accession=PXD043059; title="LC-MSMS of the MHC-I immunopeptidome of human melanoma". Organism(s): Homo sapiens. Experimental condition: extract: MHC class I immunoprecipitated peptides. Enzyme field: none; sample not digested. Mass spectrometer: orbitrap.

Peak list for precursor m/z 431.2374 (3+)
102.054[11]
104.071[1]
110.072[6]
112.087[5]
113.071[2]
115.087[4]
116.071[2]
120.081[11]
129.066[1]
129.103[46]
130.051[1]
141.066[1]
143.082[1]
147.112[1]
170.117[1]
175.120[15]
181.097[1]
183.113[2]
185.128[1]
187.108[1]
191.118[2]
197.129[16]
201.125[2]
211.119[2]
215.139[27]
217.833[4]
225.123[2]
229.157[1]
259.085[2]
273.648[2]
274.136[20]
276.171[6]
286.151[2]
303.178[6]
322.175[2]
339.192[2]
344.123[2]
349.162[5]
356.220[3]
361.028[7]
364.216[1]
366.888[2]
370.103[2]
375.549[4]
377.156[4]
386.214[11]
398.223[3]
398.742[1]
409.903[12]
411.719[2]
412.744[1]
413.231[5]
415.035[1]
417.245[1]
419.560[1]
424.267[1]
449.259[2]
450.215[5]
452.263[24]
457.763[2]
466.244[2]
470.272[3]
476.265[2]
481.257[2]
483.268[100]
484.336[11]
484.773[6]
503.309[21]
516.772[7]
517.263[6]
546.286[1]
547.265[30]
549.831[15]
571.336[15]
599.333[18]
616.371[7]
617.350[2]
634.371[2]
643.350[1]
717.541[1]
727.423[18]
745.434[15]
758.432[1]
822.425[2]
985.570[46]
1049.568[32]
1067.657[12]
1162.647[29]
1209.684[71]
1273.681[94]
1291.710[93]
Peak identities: 175.120 (y1+ +R), 303.178 (y2+ +Q), 450.215 (y3+ +M(+15.99)), 547.265 (y4+ +P), 274.136 (y4++), 822.425 (y6+ +FK), 411.719 (y6++), 1049.568 (y8+ +AR), 1162.647 (y9+ +L), 470.272 (b4+), 617.350 (b5+ +F), 745.434 (b6+ +K), 286.151 (y2-NH3+), 386.214 (y3-CH4SO+), 483.268 (y4-CH4SO+), 758.432 (y6-CH4SO+), 481.257 (y7-NH3++), 985.570 (y8-CH4SO+), 516.772 (y8-NH3++), 225.123 (b2-H2O+), 452.263 (b4-H2O+), 599.333 (b5-H2O+), 727.423 (b6-H2O+), 364.216 (b6-H2O++), 412.744 (b7-H2O++), 413.231 (b7-NH3++), 102.054 (a1+), 215.139 (a2+), 409.903 (p-CH4SO+++), 503.309 (int ARFK), 112.087 (imm. R-NH3), 120.081 (imm. F)
Best hit: ELARFKPM(+15.99)QR
Match confidence: confident
Modifications: oxidation on M8
Chemical formula: C56H94N18O15S
Explained intensity: 50%
Backbone bonds with an ion: 8 of 9
Protein match: Guanine nucleotide exchange factor DBS (MCF2L, O15068)
Position in protein: 851-860
Taxon: Homo sapiens
Order not fixed by the main ion series: A3-R4